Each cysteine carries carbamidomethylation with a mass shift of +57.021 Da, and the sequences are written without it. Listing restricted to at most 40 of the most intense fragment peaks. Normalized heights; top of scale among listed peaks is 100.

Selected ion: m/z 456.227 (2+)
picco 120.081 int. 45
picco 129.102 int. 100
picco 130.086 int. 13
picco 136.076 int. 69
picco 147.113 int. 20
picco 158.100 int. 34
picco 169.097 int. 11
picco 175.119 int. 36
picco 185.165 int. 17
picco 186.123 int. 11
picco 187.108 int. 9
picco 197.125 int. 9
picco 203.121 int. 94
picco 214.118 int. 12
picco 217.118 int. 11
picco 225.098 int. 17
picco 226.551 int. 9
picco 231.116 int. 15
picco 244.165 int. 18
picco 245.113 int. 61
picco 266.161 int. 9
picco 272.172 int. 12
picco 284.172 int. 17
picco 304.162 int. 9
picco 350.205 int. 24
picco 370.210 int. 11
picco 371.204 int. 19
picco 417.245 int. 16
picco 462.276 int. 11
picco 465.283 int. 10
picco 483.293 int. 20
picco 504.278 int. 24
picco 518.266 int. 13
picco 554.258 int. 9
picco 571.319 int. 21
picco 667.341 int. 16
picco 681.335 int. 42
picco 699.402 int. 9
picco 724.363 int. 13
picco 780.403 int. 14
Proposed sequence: MVYFSHK (prob. 0.99)
Chemical formula: C43H62N10O10S
Annotated peaks:
picco 120.081 int. 45 <F immonium>
picco 129.102 int. 100 <y1-H2O>
picco 130.086 int. 13 <y1-NH3>
picco 136.076 int. 69 <Y immonium>
picco 147.113 int. 20 <y1>
picco 158.100 int. 34 <unknown>
picco 169.097 int. 11 <unknown>
picco 175.119 int. 36 <unknown>
picco 185.165 int. 17 <unknown>
picco 186.123 int. 11 <unknown>
picco 187.108 int. 9 <unknown>
picco 197.125 int. 9 <unknown>
picco 203.121 int. 94 <a2>
picco 214.118 int. 12 <unknown>
picco 217.118 int. 11 <unknown>
picco 225.098 int. 17 <unknown>
picco 226.551 int. 9 <unknown>
picco 231.116 int. 15 <b2>
picco 244.165 int. 18 <unknown>
picco 245.113 int. 61 <unknown>
picco 266.161 int. 9 <y2-H2O>
picco 272.172 int. 12 <unknown>
picco 284.172 int. 17 <y2>
picco 304.162 int. 9 <unknown>
picco 350.205 int. 24 <unknown>
picco 370.210 int. 11 <unknown>
picco 371.204 int. 19 <y3>
picco 417.245 int. 16 <unknown>
picco 462.276 int. 11 <unknown>
picco 465.283 int. 10 <unknown>
picco 483.293 int. 20 <unknown>
picco 504.278 int. 24 <unknown>
picco 518.266 int. 13 <unknown>
picco 554.258 int. 9 <unknown>
picco 571.319 int. 21 <unknown>
picco 667.341 int. 16 <unknown>
picco 681.335 int. 42 <y5>
picco 699.402 int. 9 <unknown>
picco 724.363 int. 13 <unknown>
picco 780.403 int. 14 <y6>

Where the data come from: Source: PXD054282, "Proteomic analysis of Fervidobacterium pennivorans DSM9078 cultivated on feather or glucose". This sample is of Fervidobacterium pennivorans DSM 9078 origin. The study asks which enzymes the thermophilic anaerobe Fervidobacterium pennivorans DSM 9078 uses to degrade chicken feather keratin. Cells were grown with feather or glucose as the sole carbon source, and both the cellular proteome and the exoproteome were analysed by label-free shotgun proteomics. Experimental condition: strain: DSM 9078; genome: CP003260. Proteins were subjected to digestion with trypsin. Note that the instrument was Orbitrap Exploris 480.